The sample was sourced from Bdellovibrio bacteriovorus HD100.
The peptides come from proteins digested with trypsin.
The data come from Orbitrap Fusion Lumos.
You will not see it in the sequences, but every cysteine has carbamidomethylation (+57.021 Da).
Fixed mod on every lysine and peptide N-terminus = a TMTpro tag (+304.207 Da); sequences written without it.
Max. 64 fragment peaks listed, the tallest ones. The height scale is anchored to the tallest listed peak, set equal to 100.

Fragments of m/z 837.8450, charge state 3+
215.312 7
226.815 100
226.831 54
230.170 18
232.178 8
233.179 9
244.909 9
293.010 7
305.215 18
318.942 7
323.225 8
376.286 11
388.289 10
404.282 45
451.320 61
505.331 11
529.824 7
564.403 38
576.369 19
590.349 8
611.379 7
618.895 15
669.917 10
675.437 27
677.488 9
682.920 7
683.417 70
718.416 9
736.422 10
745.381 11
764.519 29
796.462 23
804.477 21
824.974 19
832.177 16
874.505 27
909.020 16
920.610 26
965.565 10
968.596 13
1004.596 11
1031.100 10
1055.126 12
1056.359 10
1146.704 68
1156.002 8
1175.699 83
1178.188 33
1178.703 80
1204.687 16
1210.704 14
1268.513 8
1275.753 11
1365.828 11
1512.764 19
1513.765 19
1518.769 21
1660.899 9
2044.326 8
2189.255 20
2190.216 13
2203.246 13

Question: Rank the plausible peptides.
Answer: VTAVEKEPEGVSLLK
P(correct): 0.99

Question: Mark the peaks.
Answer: tag ion = 305.22 | a1 = 376.29 | b1 = 404.28 | y1 = 451.32 | b2 = 505.33 | y2 = 564.40 | b3 = 576.37 | b6(2+) = 618.90 | b4 = 675.44 | y3 = 677.49 | b7(2+) = 683.42 | y4 = 764.52 | b9(2+) = 796.46 | b5 = 804.48 | b10(2+) = 824.97 | precursor-NH3(3+) = 832.18 | b11(2+) = 874.51 | b12-H2O(2+) = 909.02 | y6 = 920.61 | b13-H2O(2+) = 965.57 | y12(2+) = 968.60 | b14(2+) = 1031.10 | y8 = 1146.70 | y9 = 1275.75 | b7 = 1365.83

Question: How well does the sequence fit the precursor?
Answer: Compared with the calculated m/z (837.8453), the error amounts to -0.4 ppm.

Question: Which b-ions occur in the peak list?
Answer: b1, b2, b3, b4, b5, b6, b7, b9, b10, b11 and b14.

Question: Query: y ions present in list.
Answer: y1, y2, y3, y4, y6, y8, y9 and y12.